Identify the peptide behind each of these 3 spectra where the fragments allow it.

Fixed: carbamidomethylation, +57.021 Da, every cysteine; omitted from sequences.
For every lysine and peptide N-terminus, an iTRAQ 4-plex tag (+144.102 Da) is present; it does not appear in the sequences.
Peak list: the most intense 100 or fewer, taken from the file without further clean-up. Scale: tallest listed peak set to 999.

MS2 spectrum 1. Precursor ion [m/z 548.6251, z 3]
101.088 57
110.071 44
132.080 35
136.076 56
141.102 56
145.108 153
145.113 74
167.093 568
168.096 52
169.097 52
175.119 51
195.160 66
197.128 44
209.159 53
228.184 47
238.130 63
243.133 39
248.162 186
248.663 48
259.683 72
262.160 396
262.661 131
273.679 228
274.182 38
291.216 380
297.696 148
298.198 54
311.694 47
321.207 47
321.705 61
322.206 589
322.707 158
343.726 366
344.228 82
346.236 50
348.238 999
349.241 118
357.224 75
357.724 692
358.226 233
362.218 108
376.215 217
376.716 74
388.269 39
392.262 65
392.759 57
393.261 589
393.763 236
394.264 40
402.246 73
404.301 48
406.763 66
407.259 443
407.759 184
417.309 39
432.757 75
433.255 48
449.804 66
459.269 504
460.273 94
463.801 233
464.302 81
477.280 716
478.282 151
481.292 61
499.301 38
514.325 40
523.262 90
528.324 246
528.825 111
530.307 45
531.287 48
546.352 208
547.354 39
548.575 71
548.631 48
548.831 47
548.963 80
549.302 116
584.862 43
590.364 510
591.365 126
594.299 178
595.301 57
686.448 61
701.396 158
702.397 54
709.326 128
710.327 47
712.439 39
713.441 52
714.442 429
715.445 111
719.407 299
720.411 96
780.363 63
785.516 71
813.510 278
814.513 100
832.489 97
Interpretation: unassigned

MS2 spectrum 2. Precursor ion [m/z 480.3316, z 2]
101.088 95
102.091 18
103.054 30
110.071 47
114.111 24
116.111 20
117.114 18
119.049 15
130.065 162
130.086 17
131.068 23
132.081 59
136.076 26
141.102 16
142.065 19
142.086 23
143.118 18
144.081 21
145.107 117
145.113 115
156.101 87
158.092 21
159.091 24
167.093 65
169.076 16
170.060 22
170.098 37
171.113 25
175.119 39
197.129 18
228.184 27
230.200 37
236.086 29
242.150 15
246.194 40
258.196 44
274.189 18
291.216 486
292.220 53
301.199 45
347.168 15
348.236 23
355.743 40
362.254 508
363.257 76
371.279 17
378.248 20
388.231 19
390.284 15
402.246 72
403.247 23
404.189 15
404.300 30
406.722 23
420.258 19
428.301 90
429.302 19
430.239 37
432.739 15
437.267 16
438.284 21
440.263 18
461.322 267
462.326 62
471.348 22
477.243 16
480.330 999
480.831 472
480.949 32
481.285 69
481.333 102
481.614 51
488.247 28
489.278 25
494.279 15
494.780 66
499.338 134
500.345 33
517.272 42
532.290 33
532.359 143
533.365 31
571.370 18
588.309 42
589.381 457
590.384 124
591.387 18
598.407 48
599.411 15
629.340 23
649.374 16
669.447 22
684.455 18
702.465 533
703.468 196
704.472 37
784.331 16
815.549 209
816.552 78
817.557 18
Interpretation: ILGAVAK
Estimated confidence: 0.85
Next best: other, 0.15
Elemental formula: C39[13C]6H82N10[15N]2O10
Backbone bonds with an ion: 6 of 6
Peak labels: {"291.216": "y1+", "362.254": "y2+", "461.322": "y3+", "532.359": "y4+", "589.381": "y5+", "702.465": "y6+", "258.196": "b1+", "371.279": "b2+", "428.301": "b3+", "499.338": "b4+", "598.407": "b5+", "669.447": "b6+", "274.189": "y1-NH3+", "230.200": "a1+", "480.330": "prec++", "143.118": "LG-CO internal", "171.113": "LG internal", "242.150": "LGA internal", "114.111": "reporter", "116.111": "reporter", "117.114": "reporter", "292.220": "y1+ M+1", "363.257": "y2+ M+1", "429.302": "b3+ M+1", "462.326": "y3+ M+1", "480.831": "prec++ M+1", "481.333": "prec++ M+2", "500.345": "b4+ M+1", "533.365": "y4+ M+1", "590.384": "y5+ M+1", "591.387": "y5+ M+2", "599.411": "b5+ M+1", "703.468": "y6+ M+1", "704.472": "y6+ M+2"}

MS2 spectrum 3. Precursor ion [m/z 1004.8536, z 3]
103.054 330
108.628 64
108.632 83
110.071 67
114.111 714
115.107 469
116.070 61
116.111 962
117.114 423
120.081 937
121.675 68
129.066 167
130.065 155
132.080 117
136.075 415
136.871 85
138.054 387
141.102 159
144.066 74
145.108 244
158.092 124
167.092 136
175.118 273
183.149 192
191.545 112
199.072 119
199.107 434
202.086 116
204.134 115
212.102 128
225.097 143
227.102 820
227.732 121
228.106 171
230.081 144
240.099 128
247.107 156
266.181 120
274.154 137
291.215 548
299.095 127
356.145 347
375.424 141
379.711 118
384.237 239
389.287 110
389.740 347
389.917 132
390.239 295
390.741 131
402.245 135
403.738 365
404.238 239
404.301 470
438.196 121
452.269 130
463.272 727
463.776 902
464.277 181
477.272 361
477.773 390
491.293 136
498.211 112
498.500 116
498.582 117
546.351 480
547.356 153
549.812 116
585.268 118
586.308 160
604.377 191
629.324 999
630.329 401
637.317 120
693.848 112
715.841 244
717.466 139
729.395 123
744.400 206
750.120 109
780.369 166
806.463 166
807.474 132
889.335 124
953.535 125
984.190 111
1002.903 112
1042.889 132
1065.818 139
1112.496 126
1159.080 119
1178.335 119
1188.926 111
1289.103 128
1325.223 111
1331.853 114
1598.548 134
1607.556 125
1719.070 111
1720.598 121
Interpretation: EKPYFPIPEEYTFIQNVPLEDR
Estimated confidence: 0.50
Next best: other, 0.50
Peak labels: {"175.118": "y1+", "629.324": "y5+", "274.154": "b1+", "546.351": "b2+", "806.463": "b4+", "403.738": "b4++", "953.535": "b5+", "477.272": "b5++", "158.092": "y1-NH3+", "356.145": "PEE internal", "120.081": "Imm-F", "136.075": "Imm-Y", "145.108": "cleaved tag", "114.111": "reporter", "115.107": "reporter", "116.111": "reporter", "117.114": "reporter", "404.238": "b4++ M+1", "477.773": "b5++ M+1", "547.356": "b2+ M+1", "630.329": "y5+ M+1"}

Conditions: Species of origin: Homo sapiens. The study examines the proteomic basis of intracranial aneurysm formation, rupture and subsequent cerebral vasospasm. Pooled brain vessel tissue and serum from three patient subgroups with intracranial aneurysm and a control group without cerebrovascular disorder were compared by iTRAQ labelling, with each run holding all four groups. Pooled tissue disrupted in liquid nitrogen, lysed in 0.5% SDS/100 mM TEAB, BCA assay; serum pooled and depleted with MARS-14 column; iTRAQ labelling; LC-MS/MS on LTQ Orbitrap. Sample details: material: brain vessel tissue; groups in itraq mix: control and three intracranial aneurysm subgroups (pooled). The proteins were cleaved with trypsin. Acquisition: HCD on LTQ Orbitrap.